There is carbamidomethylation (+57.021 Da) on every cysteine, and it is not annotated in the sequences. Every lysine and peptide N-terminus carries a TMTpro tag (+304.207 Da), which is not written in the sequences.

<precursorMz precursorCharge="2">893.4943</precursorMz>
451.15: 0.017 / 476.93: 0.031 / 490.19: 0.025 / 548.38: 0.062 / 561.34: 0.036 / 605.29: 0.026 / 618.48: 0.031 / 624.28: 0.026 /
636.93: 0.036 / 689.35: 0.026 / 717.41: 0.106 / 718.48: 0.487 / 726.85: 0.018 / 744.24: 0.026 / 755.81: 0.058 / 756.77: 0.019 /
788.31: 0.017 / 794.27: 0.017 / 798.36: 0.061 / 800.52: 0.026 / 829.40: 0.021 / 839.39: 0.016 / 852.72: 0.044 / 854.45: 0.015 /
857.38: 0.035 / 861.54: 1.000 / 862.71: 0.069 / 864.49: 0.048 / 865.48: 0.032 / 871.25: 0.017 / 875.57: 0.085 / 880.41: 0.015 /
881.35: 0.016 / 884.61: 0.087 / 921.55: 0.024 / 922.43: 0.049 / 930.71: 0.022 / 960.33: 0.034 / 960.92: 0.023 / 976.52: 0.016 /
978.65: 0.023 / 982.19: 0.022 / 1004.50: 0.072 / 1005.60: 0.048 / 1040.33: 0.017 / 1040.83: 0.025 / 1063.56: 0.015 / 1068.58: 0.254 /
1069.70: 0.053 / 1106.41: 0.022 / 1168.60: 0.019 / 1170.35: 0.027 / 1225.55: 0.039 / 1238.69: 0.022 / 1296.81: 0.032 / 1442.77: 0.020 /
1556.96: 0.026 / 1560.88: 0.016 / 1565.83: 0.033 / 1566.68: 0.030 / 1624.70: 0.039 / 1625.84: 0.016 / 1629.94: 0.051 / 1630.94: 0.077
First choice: GQAGVM(+15.99)GFP(+15.99)GPK
Match confidence: likely
Lower-ranked matches: nothing close
Neutral mass: 1784.974 Da
Matched peaks: 548.38 is y2, 605.29 is y3, 718.48 is y4, 865.48 is y5, 1296.81 is y10, 490.19 is b2, 561.34 is b3, 618.48 is b4, 717.41 is b5, 864.49 is b6, 921.55 is b7, 1068.58 is b8, 1238.69 is b10, 689.35 is a5, 884.61 is parent-H2O 2+

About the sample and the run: The biological material was derived from Mus musculus. Digestion protease: trypsin. Acquisition details: instrument Orbitrap Fusion Lumos, fragmentation CID. MS2 resolution: low (0.5 m/z tolerance).